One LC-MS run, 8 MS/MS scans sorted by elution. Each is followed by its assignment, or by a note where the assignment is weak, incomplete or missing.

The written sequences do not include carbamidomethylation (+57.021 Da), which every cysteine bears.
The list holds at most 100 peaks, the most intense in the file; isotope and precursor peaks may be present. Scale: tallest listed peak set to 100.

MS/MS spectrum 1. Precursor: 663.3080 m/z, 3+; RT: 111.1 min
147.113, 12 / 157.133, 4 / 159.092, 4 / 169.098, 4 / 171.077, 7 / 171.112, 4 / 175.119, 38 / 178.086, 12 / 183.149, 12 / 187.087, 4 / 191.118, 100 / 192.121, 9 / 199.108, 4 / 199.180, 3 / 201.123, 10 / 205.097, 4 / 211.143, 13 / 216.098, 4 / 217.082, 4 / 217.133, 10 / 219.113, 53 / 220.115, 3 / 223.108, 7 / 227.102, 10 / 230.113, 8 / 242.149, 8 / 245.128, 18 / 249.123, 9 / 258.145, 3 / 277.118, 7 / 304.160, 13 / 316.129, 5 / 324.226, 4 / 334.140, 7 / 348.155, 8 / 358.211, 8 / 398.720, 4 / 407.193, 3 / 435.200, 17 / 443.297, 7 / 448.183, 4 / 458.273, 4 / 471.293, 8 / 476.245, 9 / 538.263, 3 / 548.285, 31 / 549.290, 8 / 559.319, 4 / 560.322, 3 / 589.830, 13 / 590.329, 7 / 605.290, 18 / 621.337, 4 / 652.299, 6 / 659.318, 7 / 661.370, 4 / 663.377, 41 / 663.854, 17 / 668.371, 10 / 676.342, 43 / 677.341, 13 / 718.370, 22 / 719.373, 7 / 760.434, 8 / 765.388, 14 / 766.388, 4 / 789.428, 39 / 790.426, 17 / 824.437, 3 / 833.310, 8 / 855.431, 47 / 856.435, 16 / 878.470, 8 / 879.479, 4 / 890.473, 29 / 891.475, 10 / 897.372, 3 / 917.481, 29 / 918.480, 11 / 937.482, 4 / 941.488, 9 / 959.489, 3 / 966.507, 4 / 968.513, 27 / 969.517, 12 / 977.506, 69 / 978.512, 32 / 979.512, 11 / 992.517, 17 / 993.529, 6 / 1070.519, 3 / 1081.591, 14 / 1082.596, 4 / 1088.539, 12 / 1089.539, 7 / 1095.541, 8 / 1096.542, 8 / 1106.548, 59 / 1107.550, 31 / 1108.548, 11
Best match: none found
Part of the spectrum fits: AFESTLQLMER, charge 2, m/z 662.83; its peaks: y1 = 175.119, b2 = 219.113, y2 = 304.160, b3 = 348.155, y3 = 435.200, y4 = 548.285, y5 = 676.342, y6 = 789.428, y7 = 890.473, y8 = 977.506, y9 = 1106.548

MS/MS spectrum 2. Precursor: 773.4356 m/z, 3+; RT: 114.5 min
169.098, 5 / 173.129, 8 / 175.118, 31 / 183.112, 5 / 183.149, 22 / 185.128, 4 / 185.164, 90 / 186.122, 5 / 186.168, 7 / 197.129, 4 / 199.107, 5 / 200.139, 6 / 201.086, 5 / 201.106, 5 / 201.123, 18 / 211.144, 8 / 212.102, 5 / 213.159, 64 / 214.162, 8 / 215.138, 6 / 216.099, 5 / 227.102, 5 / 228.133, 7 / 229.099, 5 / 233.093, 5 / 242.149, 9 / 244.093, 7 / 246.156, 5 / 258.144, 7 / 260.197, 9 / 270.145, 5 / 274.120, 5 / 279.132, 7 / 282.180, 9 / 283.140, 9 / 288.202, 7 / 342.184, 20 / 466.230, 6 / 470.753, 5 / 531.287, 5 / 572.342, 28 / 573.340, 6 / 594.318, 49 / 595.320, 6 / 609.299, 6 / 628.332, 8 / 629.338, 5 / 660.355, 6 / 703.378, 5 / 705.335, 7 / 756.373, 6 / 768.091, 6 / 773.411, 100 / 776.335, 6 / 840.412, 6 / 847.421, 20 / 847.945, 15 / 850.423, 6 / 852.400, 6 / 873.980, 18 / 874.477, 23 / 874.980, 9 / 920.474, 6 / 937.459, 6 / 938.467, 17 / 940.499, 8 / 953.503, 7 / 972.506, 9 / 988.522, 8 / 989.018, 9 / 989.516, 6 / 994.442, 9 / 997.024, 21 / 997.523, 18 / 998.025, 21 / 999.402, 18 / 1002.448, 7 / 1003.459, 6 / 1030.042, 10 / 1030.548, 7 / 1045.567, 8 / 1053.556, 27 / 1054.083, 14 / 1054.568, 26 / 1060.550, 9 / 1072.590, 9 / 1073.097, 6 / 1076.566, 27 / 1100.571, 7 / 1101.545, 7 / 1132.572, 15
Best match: unidentified

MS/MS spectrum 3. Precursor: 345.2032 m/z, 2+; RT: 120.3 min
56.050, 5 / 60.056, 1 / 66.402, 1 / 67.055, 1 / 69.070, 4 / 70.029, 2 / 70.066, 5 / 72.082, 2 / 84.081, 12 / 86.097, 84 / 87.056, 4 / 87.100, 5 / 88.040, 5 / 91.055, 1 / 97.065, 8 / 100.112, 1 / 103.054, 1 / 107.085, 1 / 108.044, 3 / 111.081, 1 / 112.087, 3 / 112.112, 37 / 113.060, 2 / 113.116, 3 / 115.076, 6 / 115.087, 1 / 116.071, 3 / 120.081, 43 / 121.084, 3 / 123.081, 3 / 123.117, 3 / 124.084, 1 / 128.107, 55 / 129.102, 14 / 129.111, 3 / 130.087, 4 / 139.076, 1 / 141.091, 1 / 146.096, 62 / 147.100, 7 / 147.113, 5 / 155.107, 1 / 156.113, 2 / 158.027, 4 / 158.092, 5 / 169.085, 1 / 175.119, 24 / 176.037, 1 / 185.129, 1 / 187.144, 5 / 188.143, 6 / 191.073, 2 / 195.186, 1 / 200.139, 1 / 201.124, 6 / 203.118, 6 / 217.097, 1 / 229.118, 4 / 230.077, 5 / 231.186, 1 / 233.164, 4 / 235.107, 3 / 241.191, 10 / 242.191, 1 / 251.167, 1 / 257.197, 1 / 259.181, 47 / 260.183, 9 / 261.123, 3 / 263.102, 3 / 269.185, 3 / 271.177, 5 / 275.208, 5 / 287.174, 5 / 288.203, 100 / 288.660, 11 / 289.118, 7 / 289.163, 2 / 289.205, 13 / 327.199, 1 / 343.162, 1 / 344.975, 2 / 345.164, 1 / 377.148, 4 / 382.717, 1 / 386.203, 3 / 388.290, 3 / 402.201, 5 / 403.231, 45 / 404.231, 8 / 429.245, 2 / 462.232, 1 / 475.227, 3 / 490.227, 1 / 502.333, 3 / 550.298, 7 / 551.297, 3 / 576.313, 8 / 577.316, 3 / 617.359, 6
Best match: no peptide assigned

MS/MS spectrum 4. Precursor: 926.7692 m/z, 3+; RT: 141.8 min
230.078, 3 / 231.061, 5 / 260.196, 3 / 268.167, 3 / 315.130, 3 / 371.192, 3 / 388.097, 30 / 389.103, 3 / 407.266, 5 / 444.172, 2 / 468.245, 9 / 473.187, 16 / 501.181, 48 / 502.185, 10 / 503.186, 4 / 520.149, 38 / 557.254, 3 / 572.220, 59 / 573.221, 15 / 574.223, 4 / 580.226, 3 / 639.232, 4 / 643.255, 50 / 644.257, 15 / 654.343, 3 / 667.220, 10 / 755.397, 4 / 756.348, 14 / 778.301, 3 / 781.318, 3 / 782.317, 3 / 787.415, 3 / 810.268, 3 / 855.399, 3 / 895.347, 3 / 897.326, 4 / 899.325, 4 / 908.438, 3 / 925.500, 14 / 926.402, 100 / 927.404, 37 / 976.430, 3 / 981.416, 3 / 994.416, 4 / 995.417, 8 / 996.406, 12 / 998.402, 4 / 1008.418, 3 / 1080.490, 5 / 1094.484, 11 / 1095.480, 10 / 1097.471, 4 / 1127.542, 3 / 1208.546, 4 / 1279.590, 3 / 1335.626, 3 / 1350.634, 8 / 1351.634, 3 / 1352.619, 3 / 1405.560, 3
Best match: no peptide assigned

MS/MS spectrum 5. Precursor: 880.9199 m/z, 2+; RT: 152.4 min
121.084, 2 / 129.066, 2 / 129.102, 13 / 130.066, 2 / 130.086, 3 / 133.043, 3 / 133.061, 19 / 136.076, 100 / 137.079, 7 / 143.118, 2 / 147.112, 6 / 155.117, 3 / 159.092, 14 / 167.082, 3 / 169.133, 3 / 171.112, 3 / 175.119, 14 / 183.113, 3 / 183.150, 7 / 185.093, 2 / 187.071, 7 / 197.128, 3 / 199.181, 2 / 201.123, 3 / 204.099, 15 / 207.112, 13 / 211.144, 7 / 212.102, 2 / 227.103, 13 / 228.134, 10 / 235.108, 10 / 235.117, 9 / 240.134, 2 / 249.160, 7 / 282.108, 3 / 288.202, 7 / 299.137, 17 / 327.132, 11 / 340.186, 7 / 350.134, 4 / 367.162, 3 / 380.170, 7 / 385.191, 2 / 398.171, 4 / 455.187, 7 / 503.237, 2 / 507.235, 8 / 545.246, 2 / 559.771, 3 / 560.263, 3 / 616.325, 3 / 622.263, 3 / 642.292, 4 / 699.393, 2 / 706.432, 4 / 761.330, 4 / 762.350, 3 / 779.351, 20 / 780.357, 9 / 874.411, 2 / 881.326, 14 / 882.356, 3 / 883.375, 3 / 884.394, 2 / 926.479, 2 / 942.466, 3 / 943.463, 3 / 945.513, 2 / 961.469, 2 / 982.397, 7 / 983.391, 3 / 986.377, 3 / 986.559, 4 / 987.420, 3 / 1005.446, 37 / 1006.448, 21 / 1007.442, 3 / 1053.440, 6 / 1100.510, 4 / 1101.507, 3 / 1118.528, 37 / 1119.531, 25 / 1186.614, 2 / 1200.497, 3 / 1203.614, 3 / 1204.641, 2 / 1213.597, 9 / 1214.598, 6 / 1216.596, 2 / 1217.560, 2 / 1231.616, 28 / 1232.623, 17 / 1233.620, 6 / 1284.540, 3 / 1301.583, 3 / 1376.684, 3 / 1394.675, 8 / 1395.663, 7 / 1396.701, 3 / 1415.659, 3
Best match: no reliable match

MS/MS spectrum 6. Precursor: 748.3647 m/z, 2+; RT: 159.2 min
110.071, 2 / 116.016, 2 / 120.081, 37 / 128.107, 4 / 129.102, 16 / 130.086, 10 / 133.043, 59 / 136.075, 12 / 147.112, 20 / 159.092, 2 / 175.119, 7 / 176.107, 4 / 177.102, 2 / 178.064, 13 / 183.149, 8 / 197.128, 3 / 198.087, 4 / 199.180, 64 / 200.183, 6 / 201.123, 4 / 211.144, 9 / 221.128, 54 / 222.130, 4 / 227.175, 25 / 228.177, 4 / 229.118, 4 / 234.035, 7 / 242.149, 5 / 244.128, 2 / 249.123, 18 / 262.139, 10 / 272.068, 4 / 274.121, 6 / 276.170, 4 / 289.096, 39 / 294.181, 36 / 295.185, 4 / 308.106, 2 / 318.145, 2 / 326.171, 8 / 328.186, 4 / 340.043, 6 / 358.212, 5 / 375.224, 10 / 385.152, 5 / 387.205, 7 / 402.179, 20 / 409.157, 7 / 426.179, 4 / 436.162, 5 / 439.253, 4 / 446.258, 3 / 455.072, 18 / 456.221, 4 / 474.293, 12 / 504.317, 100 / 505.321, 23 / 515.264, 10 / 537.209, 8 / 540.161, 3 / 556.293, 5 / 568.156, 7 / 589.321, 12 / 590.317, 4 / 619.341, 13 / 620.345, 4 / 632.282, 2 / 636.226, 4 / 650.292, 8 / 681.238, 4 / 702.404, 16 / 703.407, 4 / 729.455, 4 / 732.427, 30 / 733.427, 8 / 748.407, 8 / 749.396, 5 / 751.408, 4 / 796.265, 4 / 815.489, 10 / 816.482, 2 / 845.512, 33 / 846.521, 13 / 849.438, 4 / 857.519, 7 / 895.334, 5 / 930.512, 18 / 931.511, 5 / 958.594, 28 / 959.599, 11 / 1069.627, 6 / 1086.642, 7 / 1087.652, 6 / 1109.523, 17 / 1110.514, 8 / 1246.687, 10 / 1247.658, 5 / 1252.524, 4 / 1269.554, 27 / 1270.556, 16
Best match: unidentified

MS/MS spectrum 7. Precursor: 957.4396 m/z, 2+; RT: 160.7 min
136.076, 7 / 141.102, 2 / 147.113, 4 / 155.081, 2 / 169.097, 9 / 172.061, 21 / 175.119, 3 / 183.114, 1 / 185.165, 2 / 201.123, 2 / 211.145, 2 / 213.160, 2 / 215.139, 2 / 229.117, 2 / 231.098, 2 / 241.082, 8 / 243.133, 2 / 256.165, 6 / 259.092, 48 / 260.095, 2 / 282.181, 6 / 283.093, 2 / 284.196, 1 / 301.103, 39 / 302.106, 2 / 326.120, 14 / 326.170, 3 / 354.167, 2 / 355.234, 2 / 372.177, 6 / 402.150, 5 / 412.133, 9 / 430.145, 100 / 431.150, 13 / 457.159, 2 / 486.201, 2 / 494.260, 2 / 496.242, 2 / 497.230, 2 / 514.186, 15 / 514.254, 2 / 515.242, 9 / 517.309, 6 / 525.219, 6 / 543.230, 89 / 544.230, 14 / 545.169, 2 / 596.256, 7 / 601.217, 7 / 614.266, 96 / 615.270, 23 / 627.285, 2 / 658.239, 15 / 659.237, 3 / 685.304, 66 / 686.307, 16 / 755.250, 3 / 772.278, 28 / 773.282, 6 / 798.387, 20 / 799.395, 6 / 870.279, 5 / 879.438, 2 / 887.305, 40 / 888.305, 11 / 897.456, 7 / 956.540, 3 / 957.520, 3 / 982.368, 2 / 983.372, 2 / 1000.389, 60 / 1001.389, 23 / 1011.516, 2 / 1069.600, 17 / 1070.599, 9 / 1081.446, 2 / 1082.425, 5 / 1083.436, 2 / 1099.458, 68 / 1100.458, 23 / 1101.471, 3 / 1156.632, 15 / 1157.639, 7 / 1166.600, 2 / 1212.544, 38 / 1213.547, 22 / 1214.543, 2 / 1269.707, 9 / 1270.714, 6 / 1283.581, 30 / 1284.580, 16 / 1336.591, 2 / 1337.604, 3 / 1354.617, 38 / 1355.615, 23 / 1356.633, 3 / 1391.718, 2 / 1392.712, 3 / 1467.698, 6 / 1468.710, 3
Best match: none found

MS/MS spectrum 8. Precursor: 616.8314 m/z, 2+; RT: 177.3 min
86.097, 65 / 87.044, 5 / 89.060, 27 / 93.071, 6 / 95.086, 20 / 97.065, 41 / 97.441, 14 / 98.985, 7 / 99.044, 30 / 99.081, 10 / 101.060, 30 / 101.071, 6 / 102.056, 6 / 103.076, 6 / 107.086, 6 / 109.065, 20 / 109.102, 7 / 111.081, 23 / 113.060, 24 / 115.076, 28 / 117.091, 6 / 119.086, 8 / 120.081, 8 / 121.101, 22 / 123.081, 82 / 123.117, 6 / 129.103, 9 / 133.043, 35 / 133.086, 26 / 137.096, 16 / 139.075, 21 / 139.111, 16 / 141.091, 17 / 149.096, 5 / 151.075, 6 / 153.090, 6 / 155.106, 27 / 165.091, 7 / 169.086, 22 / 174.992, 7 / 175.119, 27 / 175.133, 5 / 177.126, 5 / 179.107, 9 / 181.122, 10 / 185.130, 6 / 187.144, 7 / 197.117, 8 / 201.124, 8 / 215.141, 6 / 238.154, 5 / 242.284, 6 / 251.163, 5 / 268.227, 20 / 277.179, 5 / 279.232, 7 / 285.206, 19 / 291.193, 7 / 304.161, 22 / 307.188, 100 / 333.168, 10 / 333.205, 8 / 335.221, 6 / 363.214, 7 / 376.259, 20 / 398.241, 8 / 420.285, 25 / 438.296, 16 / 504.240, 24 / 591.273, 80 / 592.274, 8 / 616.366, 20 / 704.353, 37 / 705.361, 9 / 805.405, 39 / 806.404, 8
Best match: no peptide assigned

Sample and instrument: This sample is of Mus musculus origin. The sample: material: whole brain lysate immunoprecipitate; treatment: anti-Gαo IP, GDP; dose: 100 µM nucleotide; extract: gel plug in-gel tryptic digest. Proteolysis: trypsin. What were the spectra measured on? Q Exactive Plus.